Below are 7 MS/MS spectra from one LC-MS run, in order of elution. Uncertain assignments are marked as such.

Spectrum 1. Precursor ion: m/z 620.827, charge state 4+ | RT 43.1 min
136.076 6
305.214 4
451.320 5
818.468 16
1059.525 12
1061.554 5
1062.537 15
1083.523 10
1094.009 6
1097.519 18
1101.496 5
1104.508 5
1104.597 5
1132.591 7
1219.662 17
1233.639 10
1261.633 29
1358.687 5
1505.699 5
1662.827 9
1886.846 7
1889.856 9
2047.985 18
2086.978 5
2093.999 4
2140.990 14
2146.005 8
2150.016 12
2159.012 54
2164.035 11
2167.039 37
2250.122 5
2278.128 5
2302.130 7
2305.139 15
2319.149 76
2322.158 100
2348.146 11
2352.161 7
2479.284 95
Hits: unidentified

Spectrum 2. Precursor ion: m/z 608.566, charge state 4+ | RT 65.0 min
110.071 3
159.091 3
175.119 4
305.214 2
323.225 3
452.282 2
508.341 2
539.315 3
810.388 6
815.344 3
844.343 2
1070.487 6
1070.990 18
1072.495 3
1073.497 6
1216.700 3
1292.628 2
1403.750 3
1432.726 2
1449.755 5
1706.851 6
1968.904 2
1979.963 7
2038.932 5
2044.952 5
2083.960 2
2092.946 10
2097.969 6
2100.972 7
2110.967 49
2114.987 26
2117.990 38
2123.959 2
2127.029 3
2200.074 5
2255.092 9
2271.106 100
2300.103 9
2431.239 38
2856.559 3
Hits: {"(tmtpro)-FSWGAEGQK(tmtpro)PGFGYGGR and a sodium ion in place of a proton (+21.982 Da), position not fixed by the fragments": "40%"}
What each peak is:
m/z 159.091: immonium W
m/z 175.119: y1+
m/z 305.214: tag ion
m/z 452.282: b1+
m/z 539.315: b2+
m/z 810.388: y8+
m/z 1706.851: y14+
m/z 1979.963: y16+
m/z 2431.239: precursor+

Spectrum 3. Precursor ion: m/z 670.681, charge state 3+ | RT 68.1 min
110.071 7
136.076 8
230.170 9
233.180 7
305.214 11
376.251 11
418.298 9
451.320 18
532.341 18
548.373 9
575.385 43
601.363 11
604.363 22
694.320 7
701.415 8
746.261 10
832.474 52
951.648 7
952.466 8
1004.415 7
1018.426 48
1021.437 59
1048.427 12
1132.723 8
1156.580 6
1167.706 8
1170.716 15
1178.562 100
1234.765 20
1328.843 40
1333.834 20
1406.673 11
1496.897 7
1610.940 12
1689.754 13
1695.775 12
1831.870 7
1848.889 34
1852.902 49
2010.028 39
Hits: {"(tmtpro)-ALDLDPENDSYK(tmtpro) plus a sodium ion in place of a proton (+21.982 Da), site not determined": "90%"}
Protein: Small glutamine-rich tetratricopeptide repeat-containing protein beta (Sgtb, Q80W98) | Protein's organism: Rattus norvegicus
What each peak is:
m/z 136.076: immonium Y
m/z 305.214: tag ion
m/z 376.251: b1+
m/z 451.320: y1+
m/z 604.363: b3+
m/z 701.415: y3+
m/z 832.474: b5+
m/z 952.466: y5+
m/z 1178.562: y7+
m/z 1406.673: y9+
m/z 2010.028: precursor+

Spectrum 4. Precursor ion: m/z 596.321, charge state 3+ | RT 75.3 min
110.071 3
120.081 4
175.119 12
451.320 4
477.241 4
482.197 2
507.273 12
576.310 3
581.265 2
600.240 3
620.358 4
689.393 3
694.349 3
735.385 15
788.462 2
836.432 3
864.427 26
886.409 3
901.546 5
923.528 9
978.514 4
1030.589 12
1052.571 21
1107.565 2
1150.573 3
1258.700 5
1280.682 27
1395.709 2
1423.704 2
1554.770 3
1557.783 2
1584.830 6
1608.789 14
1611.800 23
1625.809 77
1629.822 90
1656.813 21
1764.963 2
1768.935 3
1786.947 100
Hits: {"(tmtpro)-SDIDEIVLVGGSTR, carrying a sodium ion in place of a proton (+21.982 Da) at an undetermined site": "90%"}
Protein: Endoplasmic reticulum chaperone BiP (Hspa5, P06761) | Protein's organism: Rattus norvegicus
What each peak is:
m/z 175.119: y1+
m/z 477.241: y5+
m/z 507.273: b2+
m/z 576.310: y6+
m/z 620.358: b3+
m/z 689.393: y7+
m/z 735.385: b4+
m/z 788.462: y8+
m/z 886.409: b5+
m/z 901.546: y9+
m/z 1052.571: y10+
m/z 1150.573: y11-NH3+
m/z 1280.682: y12+
m/z 1395.709: y13+
m/z 1786.947: precursor+

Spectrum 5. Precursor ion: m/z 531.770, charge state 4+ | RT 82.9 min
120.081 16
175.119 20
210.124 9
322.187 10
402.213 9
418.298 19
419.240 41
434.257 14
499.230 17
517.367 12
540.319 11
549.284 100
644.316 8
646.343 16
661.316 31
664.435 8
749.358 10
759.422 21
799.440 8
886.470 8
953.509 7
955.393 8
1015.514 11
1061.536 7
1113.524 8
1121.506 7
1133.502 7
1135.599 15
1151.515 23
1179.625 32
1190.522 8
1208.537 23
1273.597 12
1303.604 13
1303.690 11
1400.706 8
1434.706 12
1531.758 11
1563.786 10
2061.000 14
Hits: {"(tmtpro)-EDPLLTPVPASENPFR, carrying a calcium ion in place of two protons (+37.947 Da) at an undetermined site": "90%"}
What each peak is:
m/z 120.081: immonium F
m/z 175.119: y1+
m/z 210.124: y3++
m/z 322.187: y2+
m/z 402.213: y3-NH3+
m/z 419.240: y3+
m/z 434.257: b1+
m/z 549.284: b2+
m/z 646.343: b3+
m/z 759.422: b4+
m/z 955.393: y8+
m/z 1133.502: y10-H2O+
m/z 1151.515: y10+

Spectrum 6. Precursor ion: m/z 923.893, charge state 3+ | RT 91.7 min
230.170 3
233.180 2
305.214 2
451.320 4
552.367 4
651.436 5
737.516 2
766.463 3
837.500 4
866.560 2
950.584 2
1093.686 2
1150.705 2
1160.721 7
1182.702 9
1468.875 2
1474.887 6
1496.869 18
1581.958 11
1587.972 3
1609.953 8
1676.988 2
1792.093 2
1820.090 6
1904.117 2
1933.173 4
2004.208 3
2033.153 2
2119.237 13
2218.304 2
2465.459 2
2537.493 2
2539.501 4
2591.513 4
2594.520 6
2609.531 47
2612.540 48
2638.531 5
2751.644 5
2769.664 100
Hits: no confident match

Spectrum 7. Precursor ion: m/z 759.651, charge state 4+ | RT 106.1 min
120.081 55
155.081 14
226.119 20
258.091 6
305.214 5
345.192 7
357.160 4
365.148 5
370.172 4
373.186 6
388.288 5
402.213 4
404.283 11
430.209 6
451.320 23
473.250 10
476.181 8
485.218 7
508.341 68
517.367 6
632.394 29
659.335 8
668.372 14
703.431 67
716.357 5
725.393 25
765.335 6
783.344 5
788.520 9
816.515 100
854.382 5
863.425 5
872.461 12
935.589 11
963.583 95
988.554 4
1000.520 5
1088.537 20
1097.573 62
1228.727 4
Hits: {"(tmtpro)-VLDALFPC(cam)VQGGTTAIPGAFGC(triox)GK(tmtpro)": "90%"}
Monoisotopic mass: 3034.5753 Da | Protein: V-type proton ATPase catalytic subunit A (Atp6v1a, A0A1W2Q641) | Protein's organism: Rattus norvegicus | Order taken from the database: P7-I16, P17-A19
What each peak is:
m/z 120.081: immonium F
m/z 155.081: internal PG
m/z 226.119: internal PGA
m/z 258.091: internal PC(cam)
m/z 305.214: tag ion
m/z 357.160: internal PC(cam)V
m/z 373.186: internal PGAF
m/z 404.283: b1+
m/z 430.209: internal PGAFG
m/z 451.320: y1+
m/z 485.218: internal PC(cam)VQ
m/z 508.341: y2+
m/z 517.367: b2+
m/z 632.394: b3+
m/z 659.335: y3+
m/z 703.431: b4+
m/z 716.357: y4+
m/z 788.520: a5+
m/z 816.515: b5+
m/z 863.425: y5+
m/z 935.589: a6+
m/z 963.583: b6+
m/z 1088.537: y8+

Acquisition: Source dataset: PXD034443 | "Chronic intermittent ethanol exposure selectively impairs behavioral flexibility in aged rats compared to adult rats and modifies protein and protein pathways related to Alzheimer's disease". Source organism: Rattus norvegicus. Experimental condition: material: hippocampus; time: aged (70 weeks old at start); tmt mix: ethanol gavage and water gavage rats; fraction: 18. The proteins underwent trypsin digestion. Run on Q Exactive HF.